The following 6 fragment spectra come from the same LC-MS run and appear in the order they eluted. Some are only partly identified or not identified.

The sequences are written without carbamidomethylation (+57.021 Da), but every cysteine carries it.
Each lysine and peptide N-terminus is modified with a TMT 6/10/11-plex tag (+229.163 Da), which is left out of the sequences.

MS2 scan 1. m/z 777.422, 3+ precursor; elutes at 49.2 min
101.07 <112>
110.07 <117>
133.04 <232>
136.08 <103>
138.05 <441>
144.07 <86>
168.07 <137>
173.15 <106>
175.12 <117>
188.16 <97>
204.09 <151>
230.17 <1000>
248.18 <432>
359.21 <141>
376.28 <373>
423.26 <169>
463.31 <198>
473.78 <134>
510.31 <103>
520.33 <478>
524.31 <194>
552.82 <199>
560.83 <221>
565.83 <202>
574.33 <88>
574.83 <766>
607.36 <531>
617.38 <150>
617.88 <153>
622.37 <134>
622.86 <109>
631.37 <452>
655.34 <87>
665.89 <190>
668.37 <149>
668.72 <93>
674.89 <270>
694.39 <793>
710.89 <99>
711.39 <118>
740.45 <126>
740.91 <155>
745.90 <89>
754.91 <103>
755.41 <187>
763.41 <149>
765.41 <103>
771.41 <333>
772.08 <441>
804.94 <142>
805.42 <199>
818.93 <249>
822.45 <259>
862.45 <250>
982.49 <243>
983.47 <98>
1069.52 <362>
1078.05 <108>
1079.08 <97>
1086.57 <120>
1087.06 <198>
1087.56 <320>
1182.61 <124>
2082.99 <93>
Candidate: EKETTTLSCQSSGSK
How sure: very high
Alternatives: none
Elemental formula: C88[13C]12H171N22[15N]3O35S
Measured neutral mass: 2329.244 Da
Explained peaks:
101.07,imm Q
133.04,imm C(cam)
230.17,tag ion
359.21,b1
376.28,y1
423.26,b3^2
463.31,y2
473.78,b4^2
520.33,y3
524.31,b5^2
565.83,b6-H2O^2
574.83,b6^2
607.36,y4
622.37,b7-H2O^2
622.86,b7-NH3^2
631.37,b7^2
665.89,b8-H2O^2
674.89,b8^2
694.39,y5
745.90,b9-H2O^2
754.91,b9^2
755.41,b9^2 isotope
771.41,p-H2O^3
805.42,y6-NH3
818.93,b10^2
822.45,y6
862.45,b11^2
982.49,y7
1069.52,y8
1182.61,y9

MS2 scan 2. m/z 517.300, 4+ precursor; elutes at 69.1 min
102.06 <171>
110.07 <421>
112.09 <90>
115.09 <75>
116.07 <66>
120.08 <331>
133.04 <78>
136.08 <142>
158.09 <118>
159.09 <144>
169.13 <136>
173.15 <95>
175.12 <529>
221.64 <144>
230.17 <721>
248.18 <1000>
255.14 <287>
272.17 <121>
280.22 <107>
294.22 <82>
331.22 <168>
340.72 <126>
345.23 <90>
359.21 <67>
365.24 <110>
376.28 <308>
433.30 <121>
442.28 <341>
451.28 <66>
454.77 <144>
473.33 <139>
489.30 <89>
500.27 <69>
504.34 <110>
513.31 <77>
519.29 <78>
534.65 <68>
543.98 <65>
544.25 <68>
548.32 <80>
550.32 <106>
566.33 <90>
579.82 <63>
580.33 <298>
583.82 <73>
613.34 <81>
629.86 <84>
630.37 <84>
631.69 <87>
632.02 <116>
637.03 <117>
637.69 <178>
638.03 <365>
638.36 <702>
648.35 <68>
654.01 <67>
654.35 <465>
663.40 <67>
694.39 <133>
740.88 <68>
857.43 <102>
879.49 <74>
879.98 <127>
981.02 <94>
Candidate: IETM(ox)REKVLASSAR via the M+1 peak
How sure: very low
Alternatives: none
Measured neutral mass: 2065.171 Da (M+1 peak)
Explained peaks:
102.06,imm E
112.09,imm R-NH3
158.09,y1-NH3
175.12,y1
230.17,tag ion

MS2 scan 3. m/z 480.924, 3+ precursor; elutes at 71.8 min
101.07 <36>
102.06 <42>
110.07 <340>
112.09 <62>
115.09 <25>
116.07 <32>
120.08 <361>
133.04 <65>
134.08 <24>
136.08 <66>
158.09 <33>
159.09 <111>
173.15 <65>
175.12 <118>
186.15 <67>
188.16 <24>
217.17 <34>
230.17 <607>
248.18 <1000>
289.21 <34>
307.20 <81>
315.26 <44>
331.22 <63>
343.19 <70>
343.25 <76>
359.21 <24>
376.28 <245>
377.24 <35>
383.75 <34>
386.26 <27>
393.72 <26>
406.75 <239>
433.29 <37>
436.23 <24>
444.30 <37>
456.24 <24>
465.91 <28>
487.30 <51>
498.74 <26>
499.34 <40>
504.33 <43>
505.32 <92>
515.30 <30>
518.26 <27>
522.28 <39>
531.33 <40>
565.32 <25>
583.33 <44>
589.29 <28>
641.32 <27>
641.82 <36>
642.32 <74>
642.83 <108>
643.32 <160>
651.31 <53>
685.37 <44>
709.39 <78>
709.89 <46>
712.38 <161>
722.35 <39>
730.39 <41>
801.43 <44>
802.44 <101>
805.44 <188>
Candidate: not identified
Measured neutral mass: 1439.750 Da

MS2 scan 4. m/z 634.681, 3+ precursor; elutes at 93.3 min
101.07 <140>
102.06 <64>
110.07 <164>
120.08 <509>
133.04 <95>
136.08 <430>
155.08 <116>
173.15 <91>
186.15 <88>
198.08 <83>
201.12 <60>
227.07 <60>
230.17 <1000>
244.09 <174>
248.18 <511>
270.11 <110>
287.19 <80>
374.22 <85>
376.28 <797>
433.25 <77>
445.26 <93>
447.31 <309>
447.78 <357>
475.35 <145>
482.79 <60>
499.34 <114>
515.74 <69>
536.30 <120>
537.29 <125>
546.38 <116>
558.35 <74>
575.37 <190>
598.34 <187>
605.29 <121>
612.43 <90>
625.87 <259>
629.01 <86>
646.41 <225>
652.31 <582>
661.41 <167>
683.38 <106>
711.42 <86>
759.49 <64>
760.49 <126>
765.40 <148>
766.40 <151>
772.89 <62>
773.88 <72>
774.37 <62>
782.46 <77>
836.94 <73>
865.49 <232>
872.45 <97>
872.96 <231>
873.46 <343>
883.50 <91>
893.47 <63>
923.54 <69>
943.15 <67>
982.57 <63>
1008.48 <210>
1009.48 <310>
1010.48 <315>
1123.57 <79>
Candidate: no confident match
Measured neutral mass: 1901.021 Da

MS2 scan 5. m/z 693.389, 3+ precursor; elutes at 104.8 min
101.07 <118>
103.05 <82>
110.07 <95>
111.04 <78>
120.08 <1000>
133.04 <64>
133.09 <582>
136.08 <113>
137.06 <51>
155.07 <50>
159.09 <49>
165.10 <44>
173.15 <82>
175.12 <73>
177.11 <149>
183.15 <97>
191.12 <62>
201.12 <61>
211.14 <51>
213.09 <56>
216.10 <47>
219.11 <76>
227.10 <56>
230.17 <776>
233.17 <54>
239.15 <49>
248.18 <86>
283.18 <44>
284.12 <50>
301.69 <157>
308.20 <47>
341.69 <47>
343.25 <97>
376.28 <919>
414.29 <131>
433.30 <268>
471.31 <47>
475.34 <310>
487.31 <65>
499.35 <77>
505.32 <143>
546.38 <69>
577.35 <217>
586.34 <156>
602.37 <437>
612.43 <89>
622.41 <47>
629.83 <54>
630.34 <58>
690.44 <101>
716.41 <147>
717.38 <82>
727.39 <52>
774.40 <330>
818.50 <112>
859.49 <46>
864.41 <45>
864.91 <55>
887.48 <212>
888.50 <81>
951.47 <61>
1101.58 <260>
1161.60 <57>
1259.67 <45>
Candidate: LQDMGLVDLFNPEK via the M+1 peak
How sure: high
Alternatives: none
Elemental formula: C88[13C]8H155N19[15N]2O27S
Measured neutral mass: 2077.145 Da (M+1 peak)
Explained peaks:
101.07,imm Q
120.08,imm F
227.10,int PE
230.17,tag ion
301.69,y3^2
343.25,b1
376.28,y1
471.31,b2
487.31,y2-H2O
505.32,y2
586.34,b3
602.37,y3
716.41,y4
717.38,b4
774.40,b5
859.49,a6
887.48,b6
1101.58,b8

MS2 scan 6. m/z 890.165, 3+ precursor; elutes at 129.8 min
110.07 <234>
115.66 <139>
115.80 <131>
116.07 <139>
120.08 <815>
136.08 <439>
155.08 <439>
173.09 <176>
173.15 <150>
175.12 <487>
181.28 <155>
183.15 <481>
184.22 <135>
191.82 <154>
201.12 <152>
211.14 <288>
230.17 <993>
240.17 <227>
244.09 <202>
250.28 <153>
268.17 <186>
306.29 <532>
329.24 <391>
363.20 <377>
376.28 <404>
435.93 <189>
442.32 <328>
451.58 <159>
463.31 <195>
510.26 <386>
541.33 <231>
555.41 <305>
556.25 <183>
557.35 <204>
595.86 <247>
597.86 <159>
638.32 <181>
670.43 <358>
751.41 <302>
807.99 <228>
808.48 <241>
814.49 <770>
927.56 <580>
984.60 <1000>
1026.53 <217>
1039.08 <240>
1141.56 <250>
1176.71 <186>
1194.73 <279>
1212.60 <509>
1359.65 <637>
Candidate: VLLDSGIGPLLFADQFLQFSTR via the M+2 peak
How sure: very high
Alternatives: none
Elemental formula: C122[13C]4H197N28[15N]O34
Measured neutral mass: 2667.473 Da (M+2 peak)
Explained peaks:
120.08,imm F
155.08,int GP
175.12,y1
183.15,int PL-CO
211.14,int PL
230.17,tag ion
244.09,int DQ
268.17,int IGP
329.24,b1
363.20,y3
442.32,b2
510.26,y4
555.41,b3
638.32,y5
670.43,b4
751.41,y6
814.49,b6
927.56,b7
984.60,b8
1026.53,y8
1141.56,y9
1176.71,b10-H2O
1194.73,b10
1212.60,y10
1359.65,y11

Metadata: Sampled organism(s): Canis lupus familiaris. Recorded for this sample: material: cerebrospinal fluid; multiplexed groups: intervertebral disc herniation and healthy control, with pooled internal standard. Peptides were generated by digestion with trypsin. MS used: Q Exactive Plus.